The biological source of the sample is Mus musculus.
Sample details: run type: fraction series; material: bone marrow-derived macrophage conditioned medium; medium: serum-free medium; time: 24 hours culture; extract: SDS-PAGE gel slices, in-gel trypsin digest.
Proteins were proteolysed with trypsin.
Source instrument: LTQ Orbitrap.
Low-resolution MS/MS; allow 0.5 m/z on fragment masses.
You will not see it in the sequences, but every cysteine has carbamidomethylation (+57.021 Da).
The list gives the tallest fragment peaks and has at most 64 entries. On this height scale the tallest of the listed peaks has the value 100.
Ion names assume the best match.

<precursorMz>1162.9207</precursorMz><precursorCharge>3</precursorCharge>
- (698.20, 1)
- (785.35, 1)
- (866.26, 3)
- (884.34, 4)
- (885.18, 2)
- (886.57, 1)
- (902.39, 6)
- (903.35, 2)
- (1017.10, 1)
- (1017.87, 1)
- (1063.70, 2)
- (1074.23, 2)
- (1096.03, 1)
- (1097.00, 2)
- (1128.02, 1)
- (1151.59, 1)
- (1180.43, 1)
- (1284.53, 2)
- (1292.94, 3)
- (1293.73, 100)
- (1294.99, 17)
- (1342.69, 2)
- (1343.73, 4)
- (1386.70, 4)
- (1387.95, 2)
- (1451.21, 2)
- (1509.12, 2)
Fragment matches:
1386.70,y26++
902.39,b9
884.34,b9-H2O
885.18,b9-H2O isotope
903.35,b9 isotope
Candidates:
- EAVGDDESVPENVLNFDDLTADALAALKVSQIK [possible]
Precursor neutral mass: 3485.740 Da